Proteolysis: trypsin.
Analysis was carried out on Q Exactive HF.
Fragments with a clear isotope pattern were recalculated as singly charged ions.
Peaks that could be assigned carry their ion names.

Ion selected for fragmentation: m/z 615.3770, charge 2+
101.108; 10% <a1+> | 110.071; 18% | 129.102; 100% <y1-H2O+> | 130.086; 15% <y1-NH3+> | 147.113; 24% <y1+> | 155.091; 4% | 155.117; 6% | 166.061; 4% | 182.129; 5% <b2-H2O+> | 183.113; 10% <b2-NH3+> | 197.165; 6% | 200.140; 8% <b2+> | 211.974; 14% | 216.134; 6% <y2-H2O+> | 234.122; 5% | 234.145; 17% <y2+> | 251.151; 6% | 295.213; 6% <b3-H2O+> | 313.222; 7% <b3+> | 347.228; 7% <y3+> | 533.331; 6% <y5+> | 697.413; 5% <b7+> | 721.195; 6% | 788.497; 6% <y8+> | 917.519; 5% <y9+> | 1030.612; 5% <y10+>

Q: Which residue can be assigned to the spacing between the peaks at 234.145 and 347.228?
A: For a gap of 113.083, the match is leucine or isoleucine (L/I), with residue mass 113.084.

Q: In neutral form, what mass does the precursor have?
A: Neutral mass = 2 × (m/z − 1.00728) = 1228.739 Da.

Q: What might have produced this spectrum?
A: {"KAIEGVVSVLSK": 0.99}

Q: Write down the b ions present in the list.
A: b2, b3 and b7.

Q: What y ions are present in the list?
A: y1, y2, y3, y5, y8, y9 and y10.

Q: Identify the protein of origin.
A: Peptide chain release factor 2 (prfB, A0AAE5ZBJ8), residues 63 to 74.

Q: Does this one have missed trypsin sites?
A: 1 skipped, after K1.